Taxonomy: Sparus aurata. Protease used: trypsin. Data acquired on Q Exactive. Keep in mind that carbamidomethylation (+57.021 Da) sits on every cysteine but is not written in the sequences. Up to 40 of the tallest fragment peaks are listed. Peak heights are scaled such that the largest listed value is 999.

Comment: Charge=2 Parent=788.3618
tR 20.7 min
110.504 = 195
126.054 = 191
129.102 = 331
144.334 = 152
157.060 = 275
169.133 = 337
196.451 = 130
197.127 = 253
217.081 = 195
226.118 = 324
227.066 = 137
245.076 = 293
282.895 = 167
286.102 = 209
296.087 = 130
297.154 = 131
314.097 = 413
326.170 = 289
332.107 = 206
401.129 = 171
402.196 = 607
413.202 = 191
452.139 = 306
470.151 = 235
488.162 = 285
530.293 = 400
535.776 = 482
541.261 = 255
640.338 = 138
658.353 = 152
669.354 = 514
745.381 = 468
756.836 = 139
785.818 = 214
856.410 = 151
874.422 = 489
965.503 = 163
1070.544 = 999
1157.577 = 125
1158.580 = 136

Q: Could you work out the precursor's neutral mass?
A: 1574.709 Da, the result of (m/z minus 1.00728) times 2.

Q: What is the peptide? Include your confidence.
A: EDSSSPVESQKPQAS (99%)

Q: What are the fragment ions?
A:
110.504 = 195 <unknown>
126.054 = 191 <unknown>
129.102 = 331 <unknown>
144.334 = 152 <unknown>
157.060 = 275 <unknown>
169.133 = 337 <PV-CO internal>
196.451 = 130 <unknown>
197.127 = 253 <PV internal>
217.081 = 195 <a2>
226.118 = 324 <PQ internal>
227.066 = 137 <b2-H2O>
245.076 = 293 <b2>
282.895 = 167 <unknown>
286.102 = 209 <unknown>
296.087 = 130 <unknown>
297.154 = 131 <PQA internal>
314.097 = 413 <b3-H2O>
326.170 = 289 <PVE internal>
332.107 = 206 <b3>
401.129 = 171 <b4-H2O>
402.196 = 607 <y4>
413.202 = 191 <SPVE internal>
452.139 = 306 <unknown>
470.151 = 235 <unknown>
488.162 = 285 <b5-H2O>
530.293 = 400 <y5>
535.776 = 482 <y10^2+>
541.261 = 255 <PVESQ internal>
640.338 = 138 <y6-H2O>
658.353 = 152 <y6>
669.354 = 514 <PVESQK internal>
745.381 = 468 <y7>
756.836 = 139 <unknown>
785.818 = 214 <unknown>
856.410 = 151 <y8-H2O>
874.422 = 489 <y8>
965.503 = 163 <unknown>
1070.544 = 999 <y10>
1157.577 = 125 <y11>
1158.580 = 136 <y11 iso1>

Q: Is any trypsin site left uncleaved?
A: The peptide contains none.